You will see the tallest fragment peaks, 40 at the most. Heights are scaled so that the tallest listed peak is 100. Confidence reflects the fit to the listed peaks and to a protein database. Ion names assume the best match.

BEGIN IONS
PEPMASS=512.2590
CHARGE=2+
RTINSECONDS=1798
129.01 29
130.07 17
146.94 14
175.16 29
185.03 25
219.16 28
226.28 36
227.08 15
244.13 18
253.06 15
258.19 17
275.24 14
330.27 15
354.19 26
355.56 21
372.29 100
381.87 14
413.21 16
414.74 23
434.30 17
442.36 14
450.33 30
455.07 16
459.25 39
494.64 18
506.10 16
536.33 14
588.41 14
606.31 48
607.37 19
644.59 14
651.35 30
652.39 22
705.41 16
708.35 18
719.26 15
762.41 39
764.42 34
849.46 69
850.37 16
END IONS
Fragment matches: 275.24: y2 +QK, 372.29: y3 +P, 459.25: y4 +S, 606.31: y5 +F, 705.41: y6 +V, 762.41: y7 +G, 381.87: y7++, 849.46: y8 +S, 175.16: b2 +SS, 258.19: y2-NH3, 354.19: y3-H2O, 244.13: b3-H2O, 607.37: y5 13C, 850.37: y8 13C
Candidate: SSSGVFSPQK
Assignment confidence: secure
Molecular formula: C44H70N12O16; Calculated monoisotopic mass: 1022.5033 Da; Explained intensity: 47%; Backbone bonds with an ion: 7 of 9

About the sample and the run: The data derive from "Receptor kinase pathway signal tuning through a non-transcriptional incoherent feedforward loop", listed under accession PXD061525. Biological source: Arabidopsis thaliana. Recorded for this sample: treatment: CLE45 peptide; material: roots; dose: 20 nM; time: 3 h treatment; extract: anti-GFP immunoprecipitate, gel lane 15-250 kDa. The proteins were cleaved with trypsin. The peptides were measured on Orbitrap Fusion. Fragments were measured at unit resolution, so match them within 0.5 m/z.